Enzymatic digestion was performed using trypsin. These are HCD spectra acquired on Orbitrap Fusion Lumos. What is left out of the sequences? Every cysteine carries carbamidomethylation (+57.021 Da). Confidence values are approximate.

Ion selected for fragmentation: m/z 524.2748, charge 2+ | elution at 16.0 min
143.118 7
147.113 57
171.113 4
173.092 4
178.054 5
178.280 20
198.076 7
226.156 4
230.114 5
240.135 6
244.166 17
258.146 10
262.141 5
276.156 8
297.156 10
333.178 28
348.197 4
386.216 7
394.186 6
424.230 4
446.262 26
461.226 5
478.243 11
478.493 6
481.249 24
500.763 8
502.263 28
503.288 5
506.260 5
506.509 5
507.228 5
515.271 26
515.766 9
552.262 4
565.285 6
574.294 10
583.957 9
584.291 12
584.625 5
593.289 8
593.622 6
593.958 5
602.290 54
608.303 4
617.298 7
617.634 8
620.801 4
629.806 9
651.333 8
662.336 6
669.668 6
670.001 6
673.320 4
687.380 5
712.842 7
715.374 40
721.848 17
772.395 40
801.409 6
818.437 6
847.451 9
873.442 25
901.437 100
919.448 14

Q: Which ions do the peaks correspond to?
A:
901.437	b8
147.113	y1
602.290	b5
715.374	b6
772.395	b7
333.178	y3
515.271	precursor-H2O++
446.262	y4
873.442	a8
574.294	a5
258.146	y2-H2O
515.766	precursor-NH3++
276.156	y2
143.118	internal-IG-CO
386.216	b3
801.409	y7-NH3
818.437	y7
662.336	y6
687.380	a6
230.114	b2
171.113	internal-IG

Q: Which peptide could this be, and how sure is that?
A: {"TQRSEIGEK": 0.99}

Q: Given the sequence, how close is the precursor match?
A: Expected m/z 524.2751; deviation -0.6 ppm.

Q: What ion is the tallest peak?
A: Peak at m/z 901.437, assigned b8: the first 8 residues (TQRSEIGE), charge 1+.